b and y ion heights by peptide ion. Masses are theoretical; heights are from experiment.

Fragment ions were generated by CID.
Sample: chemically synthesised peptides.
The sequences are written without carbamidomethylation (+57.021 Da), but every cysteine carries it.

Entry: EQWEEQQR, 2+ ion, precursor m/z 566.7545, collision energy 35
(175.119 23) y1
(258.108 13) b2
(303.178 35) y2
(345.164 2) y5(2+)
(431.236 67) y3
(438.204 92) y6(2+)
(444.188 6) b3
(502.233 8) y7(2+)
(560.279 100) y4
(689.321 60) y5
(702.273 4) b5
(830.332 2) b6
(875.401 50) y6
(958.390 12) b7

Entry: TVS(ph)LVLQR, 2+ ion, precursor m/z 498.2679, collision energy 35
(175.119 10) y1
(201.123 29) b2
(258.169 2) y4(2+)
(303.178 19) y2
(368.122 7) b3
(398.210 6) y6(2+)
(416.262 64) y3
(447.744 7) y7(2+)
(481.206 16) b4
(515.330 30) y4
(580.274 16) b5
(628.414 10) y5
(693.358 4) b6
(795.412 100) y6
(821.417 4) b7

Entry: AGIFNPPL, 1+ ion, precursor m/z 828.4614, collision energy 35
(326.207 100) y3
(440.250 13) y4
(503.261 9) b5
(587.319 4) y5
(600.314 20) b6
(697.367 1) b7
(700.403 1) y6

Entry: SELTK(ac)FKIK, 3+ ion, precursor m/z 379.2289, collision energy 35
(217.082 15) b2
(330.166 1) b3
(403.760 7) y6(2+)
(460.302 100) y7(2+)
(524.824 2) y8(2+)

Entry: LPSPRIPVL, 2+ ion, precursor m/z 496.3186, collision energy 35
(211.144 9) b2
(276.169 2) b5(2+)
(298.176 5) b3
(328.223 6) y3
(381.237 6) b7(2+)
(391.250 4) y7(2+)
(430.771 41) b8(2+)
(439.777 100) y8(2+)
(441.307 2) y4
(551.330 2) b5
(664.414 9) b6
(694.461 17) y6
(781.493 27) y7
(860.535 12) b8
(878.546 5) y8

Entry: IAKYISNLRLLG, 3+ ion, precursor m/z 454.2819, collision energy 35
(157.115 7) b3(2+)
(185.128 12) b2
(189.123 6) y2
(286.200 3) y5(2+)
(295.189 3) b5(2+)
(302.207 5) y3
(313.223 8) b3
(338.705 6) b6(2+)
(343.221 9) y6(2+)
(386.737 15) y7(2+)
(395.727 5) b7(2+)
(443.279 7) y8(2+)
(458.309 7) y4
(476.287 2) b4
(524.811 3) y9(2+)
(530.319 18) b9(2+)
(571.393 25) y5
(586.861 100) b10(2+)
(588.859 78) y10(2+)
(589.371 96) b5
(624.377 96) y11(2+)
(643.403 65) b11(2+)
(676.403 5) b6
(685.436 20) y6
(772.468 5) y7
(790.446 6) b7
(1048.615 1) y9

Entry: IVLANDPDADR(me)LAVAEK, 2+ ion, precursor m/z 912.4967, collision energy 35
(326.244 4) b3
(347.193 7) y3
(397.281 5) b4
(446.261 3) y4
(493.785 1) y9(2+)
(511.324 2) b5
(517.298 3) y5
(597.809 2) b11(2+)
(599.825 35) y11(2+)
(626.351 26) b6
(630.382 3) y6
(657.338 2) y12(2+)
(689.870 1) b13(2+)
(714.360 3) y13(2+)
(739.404 4) b14(2+)
(749.878 21) y14(2+)
(774.923 2) b15(2+)
(800.499 19) y7
(806.420 36) y15(2+)
(838.430 8) b8
(839.444 5) b16(2+)
(855.955 5) y16(2+)
(986.563 18) y9
(1024.495 6) b10
(1101.590 1) y10
(1194.611 2) b11
(1198.643 100) y11
(1307.695 2) b12
(1313.670 7) y12
(1378.733 4) b13
(1427.713 9) y13
(1477.801 12) b14
(1498.750 4) y14
(1548.838 5) b15
(1611.834 1) y15
(1677.881 3) b16

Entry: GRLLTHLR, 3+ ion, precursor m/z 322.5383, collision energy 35
(175.119 17) y1
(213.135 80) y3(2+)
(214.130 10) b2
(220.653 2) b4(2+)
(263.658 30) y4(2+)
(271.176 17) b5(2+)
(288.203 100) y2
(327.214 15) b3
(339.706 27) b6(2+)
(376.742 5) y6(2+)
(396.248 5) b7(2+)
(425.262 78) y3
(440.298 41) b4
(526.310 18) y4
(541.346 23) b5